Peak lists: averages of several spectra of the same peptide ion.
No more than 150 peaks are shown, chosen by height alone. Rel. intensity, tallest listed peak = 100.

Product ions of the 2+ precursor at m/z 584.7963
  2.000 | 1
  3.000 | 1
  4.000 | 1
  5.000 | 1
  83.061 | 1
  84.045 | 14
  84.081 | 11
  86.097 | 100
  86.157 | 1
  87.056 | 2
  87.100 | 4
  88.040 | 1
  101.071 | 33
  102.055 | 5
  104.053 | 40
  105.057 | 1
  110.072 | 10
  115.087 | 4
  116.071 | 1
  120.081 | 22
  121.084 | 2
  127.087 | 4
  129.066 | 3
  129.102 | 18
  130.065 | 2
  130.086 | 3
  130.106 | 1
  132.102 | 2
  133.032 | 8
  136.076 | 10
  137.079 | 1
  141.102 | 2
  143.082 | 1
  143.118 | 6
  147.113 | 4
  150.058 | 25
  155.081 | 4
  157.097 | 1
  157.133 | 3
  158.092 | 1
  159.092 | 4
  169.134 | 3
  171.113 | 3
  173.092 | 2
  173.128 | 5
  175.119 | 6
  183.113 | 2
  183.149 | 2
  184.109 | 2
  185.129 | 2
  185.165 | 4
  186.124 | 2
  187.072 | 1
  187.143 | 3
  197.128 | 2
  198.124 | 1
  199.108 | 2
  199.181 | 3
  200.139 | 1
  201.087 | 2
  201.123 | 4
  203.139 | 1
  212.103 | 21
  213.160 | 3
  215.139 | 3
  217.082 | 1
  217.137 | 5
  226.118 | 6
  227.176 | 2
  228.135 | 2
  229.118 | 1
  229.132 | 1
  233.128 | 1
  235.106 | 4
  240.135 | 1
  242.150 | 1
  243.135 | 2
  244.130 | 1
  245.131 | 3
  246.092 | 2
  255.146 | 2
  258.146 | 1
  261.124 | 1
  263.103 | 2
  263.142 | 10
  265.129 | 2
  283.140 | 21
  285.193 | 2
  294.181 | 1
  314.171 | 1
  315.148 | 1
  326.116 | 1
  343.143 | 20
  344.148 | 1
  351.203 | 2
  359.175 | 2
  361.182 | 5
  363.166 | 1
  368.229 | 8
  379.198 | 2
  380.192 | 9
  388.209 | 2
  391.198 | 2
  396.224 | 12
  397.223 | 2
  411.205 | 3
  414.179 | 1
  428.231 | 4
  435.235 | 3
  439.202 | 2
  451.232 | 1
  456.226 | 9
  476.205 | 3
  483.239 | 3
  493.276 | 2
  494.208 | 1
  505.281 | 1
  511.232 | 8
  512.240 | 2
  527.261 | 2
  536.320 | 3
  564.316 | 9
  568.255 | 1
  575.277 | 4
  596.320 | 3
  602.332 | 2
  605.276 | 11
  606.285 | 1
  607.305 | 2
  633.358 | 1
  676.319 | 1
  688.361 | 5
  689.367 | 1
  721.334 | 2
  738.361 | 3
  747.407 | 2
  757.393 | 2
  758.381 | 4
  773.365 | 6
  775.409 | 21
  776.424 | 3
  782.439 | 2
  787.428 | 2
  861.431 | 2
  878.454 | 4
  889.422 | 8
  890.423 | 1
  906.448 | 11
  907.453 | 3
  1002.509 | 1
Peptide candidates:
- GPQLPAPNMLM [firm]
Modified residues: none; Molecular formula: C51H85N13O14S2; Calculated mass: 1167.5780 Da; Bond coverage: 8 of 10; Protein match: 3-hydroxydecanoyl-[acyl-carrier-protein] dehydratase (fabA, P0A6Q3); Taxon: Escherichia coli; Order not shown by the fragments: G1-P2, P7-N8
Peak identities: imm Q-NH3 = 84.05, imm L/I = 86.10, imm N = 87.06, imm L/I 13C = 87.10, imm Q = 101.07, imm M = 104.05, imm M 13C = 105.06, a2 = 127.09, y1 = 150.06, b2 = 155.08, internal PN-CO = 184.11, internal PQ-CO = 198.12, internal PN = 212.10, internal PQ = 226.12, internal QL = 242.15, y2-H2O = 245.13, internal NM = 246.09, a3 = 255.15, y2 = 263.14, b3-H2O = 265.13, b3 = 283.14, internal PNM = 343.14, internal PNM 13C = 344.15, internal NML = 359.18, a4 = 368.23, b4-NH3 = 379.20, internal PAPN = 380.19, b4 = 396.22, b4 13C = 397.22, internal APNM = 414.18, internal PNML = 456.23, b5 = 493.28, internal PAPNM = 511.23, internal PAPNM 13C = 512.24, a6 = 536.32, b6 = 564.32, y5 = 605.28, y5 13C = 606.29, y6 = 676.32, a8 = 747.41, b8-H2O = 757.39, b8-NH3 = 758.38, y7 = 773.37, b8 = 775.41, b8 13C = 776.42, a9 = 878.45, b9-NH3 = 889.42, b9-NH3 13C = 890.42, b9 = 906.45, b9 13C = 907.45, b10-NH3 = 1002.51

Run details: Material from Escherichia coli was analysed. The spectra were recorded with HCD fragmentation.